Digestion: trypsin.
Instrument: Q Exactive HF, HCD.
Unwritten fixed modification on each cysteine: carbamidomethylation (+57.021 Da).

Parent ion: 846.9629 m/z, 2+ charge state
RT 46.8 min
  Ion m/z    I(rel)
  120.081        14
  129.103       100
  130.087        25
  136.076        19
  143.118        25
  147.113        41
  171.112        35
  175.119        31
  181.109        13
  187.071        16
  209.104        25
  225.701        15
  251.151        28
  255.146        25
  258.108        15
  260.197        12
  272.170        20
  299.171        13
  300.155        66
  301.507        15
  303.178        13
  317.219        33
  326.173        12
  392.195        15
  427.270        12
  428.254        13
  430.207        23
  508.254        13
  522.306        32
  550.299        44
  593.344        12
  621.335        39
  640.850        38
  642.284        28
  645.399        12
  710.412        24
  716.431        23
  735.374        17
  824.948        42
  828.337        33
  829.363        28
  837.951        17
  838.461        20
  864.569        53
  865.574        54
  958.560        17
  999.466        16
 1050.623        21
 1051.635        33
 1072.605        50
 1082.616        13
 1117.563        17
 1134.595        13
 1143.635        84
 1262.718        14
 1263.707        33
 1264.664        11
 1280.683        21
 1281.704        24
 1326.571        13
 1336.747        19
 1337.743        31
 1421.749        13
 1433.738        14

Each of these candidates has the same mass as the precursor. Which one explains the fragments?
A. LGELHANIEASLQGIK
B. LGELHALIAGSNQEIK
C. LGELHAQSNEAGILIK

The answer is A. b and y ions with a match: 16 for A, 11 for B and 11 for C.

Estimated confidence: very likely
Marked peaks: [(129.10, "y1-18"), (130.09, "y1-17"), (143.12, "a2"), (147.11, "y1"), (171.11, "b2"), (181.11, "internal HA-28"), (187.07, "internal GE"), (209.10, "internal HA"), (251.15, "internal LH"), (260.20, "y2"), (299.17, "internal ANI"), (300.16, "b3"), (317.22, "y3"), (427.27, "y4-18"), (428.25, "y4-17"), (522.31, "a5"), (550.30, "b5"), (593.34, "a6"), (621.34, "b6"), (640.85, "y12^2+"), (645.40, "y6"), (716.43, "y7"), (735.37, "b7"), (838.46, "parent-17^2+"), (958.56, "y9"), (1072.61, "y10"), (1117.56, "b11-18"), (1143.64, "y11"), (1280.68, "y12"), (1433.74, "b14")]